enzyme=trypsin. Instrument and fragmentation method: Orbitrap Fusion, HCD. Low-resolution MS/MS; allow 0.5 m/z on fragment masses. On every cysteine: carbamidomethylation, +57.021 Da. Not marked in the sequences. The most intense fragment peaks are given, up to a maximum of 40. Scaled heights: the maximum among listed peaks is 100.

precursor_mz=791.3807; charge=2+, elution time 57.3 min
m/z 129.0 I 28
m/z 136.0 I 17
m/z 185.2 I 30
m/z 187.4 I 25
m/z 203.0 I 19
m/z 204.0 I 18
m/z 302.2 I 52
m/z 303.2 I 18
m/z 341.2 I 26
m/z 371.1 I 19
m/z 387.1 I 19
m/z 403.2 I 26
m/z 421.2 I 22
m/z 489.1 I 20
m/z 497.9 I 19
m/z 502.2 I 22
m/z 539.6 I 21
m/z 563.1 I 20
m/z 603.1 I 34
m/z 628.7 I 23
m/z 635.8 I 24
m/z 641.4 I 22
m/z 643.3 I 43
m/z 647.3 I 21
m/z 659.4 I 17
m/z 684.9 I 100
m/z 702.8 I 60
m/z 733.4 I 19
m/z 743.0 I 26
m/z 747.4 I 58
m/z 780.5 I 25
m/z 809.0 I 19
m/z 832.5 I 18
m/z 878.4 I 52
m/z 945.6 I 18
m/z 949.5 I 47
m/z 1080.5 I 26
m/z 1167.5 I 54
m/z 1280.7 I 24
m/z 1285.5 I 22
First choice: MAVLSMAMSGQTAQR (0.99)
Monoisotopic mass: 1580.7473 Da
Error: -0.3 ppm
Intensity explained: 39%
Bonds covered: 8 of 14
Neutral mass: 1580.747 Da
Order taken from the database: M1-A2, S9-G10, Q11-R15
Explained peaks: 747.4: y7; 1167.5: y11; 302.2: b3; 878.4: y8; 949.5: y9; 643.3: y6-NH3; 603.1: y5; 185.2: b2-H2O; 1080.5: y10; 1280.7: y12; 502.2: b5; 203.0: b2